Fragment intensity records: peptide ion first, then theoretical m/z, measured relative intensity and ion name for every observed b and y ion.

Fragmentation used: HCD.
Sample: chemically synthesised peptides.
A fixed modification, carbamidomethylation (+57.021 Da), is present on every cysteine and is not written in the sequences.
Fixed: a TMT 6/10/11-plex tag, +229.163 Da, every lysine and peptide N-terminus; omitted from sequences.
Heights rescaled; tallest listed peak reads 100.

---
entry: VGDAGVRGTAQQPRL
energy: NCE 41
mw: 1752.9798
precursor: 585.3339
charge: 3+
ms2:
  132.102: 4  # y(1)
  288.203: 3  # y(2)
  329.239: 12  # b(1)
  385.256: 15  # y(3)
  386.260: 11  # b(2)
  442.761: 11  # b(7)(2+)
  501.287: 100  # b(3)
  513.314: 6  # y(4)
  513.794: 3  # y(9)(2+)
  521.796: 6  # b(9)(2+)
  557.314: 18  # b(10)(2+)
  563.328: 4  # y(10)(2+)
  572.324: 11  # b(4)
  621.344: 32  # b(11)(2+)
  627.357: 84  # y(12)(2+)
  629.346: 50  # b(5)
  641.373: 11  # y(5)
  685.373: 23  # b(12)(2+)
  712.410: 10  # y(6)
  728.414: 13  # b(6)
  813.458: 7  # y(7)
  870.479: 33  # y(8)

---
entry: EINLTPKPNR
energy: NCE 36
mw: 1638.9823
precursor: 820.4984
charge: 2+
ms2:
  175.119: 55  # y(1)
  359.213: 100  # b(1)
  386.215: 30  # y(3)
  472.297: 46  # b(2)
  586.340: 68  # b(3)
  627.895: 25  # b(7)(2+)
  641.396: 31  # y(9)(2+)
  699.424: 46  # b(4)
  733.443: 19  # b(9)(2+)
  743.473: 9  # y(4)
  800.472: 57  # b(5)
  840.525: 76  # y(5)
  941.573: 40  # y(6)
  1054.657: 31  # y(7)
  1168.700: 61  # y(8)
  1254.782: 16  # b(7)
  1281.784: 48  # y(9)

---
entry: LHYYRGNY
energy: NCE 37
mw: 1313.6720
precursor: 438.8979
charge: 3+
ms2:
  182.081: 9  # y(1)
  240.660: 11  # b(2)(2+)
  322.192: 4  # b(3)(2+)
  343.254: 100  # b(1)
  403.724: 1  # b(4)(2+)
  480.313: 60  # b(2)
  481.774: 8  # b(5)(2+)
  486.720: 2  # y(7)(2+)
  509.247: 24  # y(4)
  510.285: 5  # b(6)(2+)
  567.306: 13  # b(7)(2+)
  643.377: 9  # b(3)
  672.310: 52  # y(5)
  806.440: 3  # b(4)
  835.373: 29  # y(6)
  972.432: 1  # y(7)

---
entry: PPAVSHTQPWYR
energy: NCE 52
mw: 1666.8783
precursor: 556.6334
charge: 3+
ms2:
  175.119: 45  # y(1)
  311.161: 1  # y(4)(2+)
  327.223: 15  # b(1)
  338.182: 14  # y(2)
  424.276: 7  # b(2)
  460.264: 4  # b(7)(2+)
  495.313: 100  # b(3)
  524.262: 8  # y(3)
  594.381: 46  # b(4)
  621.314: 26  # y(4)
  681.413: 29  # b(5)
  749.373: 4  # y(5)
  850.421: 8  # y(6)

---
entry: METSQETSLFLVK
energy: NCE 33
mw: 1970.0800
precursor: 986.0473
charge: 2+
ms2:
  361.211: 28  # b(1)
  376.276: 100  # y(1)
  475.344: 46  # y(2)
  490.253: 39  # b(2)
  588.428: 39  # y(3)
  591.301: 21  # b(3)
  678.333: 14  # b(4)
  735.497: 33  # y(4)
  806.392: 16  # b(5)
  848.581: 11  # y(5)
  935.434: 25  # b(6)
  935.613: 14  # y(6)
  1123.514: 18  # b(8)
  1165.703: 10  # y(8)
  1236.598: 18  # b(9)
  1293.762: 5  # y(9)
  1380.794: 7  # y(10)
  1383.666: 21  # b(10)
  1481.841: 9  # y(11)
  1496.750: 13  # b(11)
  1595.819: 10  # b(12)
  1610.884: 4  # y(12)

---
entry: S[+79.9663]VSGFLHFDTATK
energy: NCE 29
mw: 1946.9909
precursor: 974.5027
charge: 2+
ms2:
  376.276: 47  # y(1)
  397.169: 24  # b(1)
  477.323: 25  # y(2)
  524.785: 7  # y(7)(2+)
  548.361: 18  # y(3)
  583.269: 6  # b(3)
  640.290: 7  # b(4)
  649.408: 100  # y(4)
  726.888: 7  # y(11)(2+)
  764.435: 31  # y(5)
  776.422: 7  # y(12)(2+)
  787.359: 12  # b(5)
  900.443: 21  # b(6)
  911.504: 88  # y(6)
  1037.502: 10  # b(7)
  1048.562: 63  # y(7)
  1161.646: 21  # y(8)
  1299.597: 14  # b(9)
  1308.715: 8  # y(9)
  1365.736: 20  # y(10)
  1452.768: 26  # y(11)
  1551.837: 13  # y(12)

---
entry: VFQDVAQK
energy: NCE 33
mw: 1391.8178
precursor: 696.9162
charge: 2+
ms2:
  329.239: 100  # b(1)
  376.276: 47  # y(1)
  476.307: 37  # b(2)
  504.334: 33  # y(2)
  575.371: 46  # y(3)
  604.366: 24  # b(3)
  674.440: 75  # y(4)
  719.393: 93  # b(4)
  789.467: 28  # y(5)
  818.461: 26  # b(5)
  889.498: 19  # b(6)
  917.525: 21  # y(6)
  1017.557: 15  # b(7)
  1064.594: 50  # y(7)

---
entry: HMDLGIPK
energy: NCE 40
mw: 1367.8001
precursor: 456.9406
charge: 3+
ms2:
  184.118: 2  # b(1)(2+)
  237.168: 39  # y(2)(2+)
  249.638: 2  # b(2)(2+)
  307.152: 45  # b(3)(2+)
  363.694: 5  # b(4)(2+)
  367.229: 32  # b(1)
  376.276: 51  # y(1)
  392.205: 22  # b(5)(2+)
  473.328: 100  # y(2)
  498.270: 7  # b(2)
  613.297: 35  # b(3)
  643.434: 1  # y(4)
  726.381: 8  # b(4)
  783.402: 28  # b(5)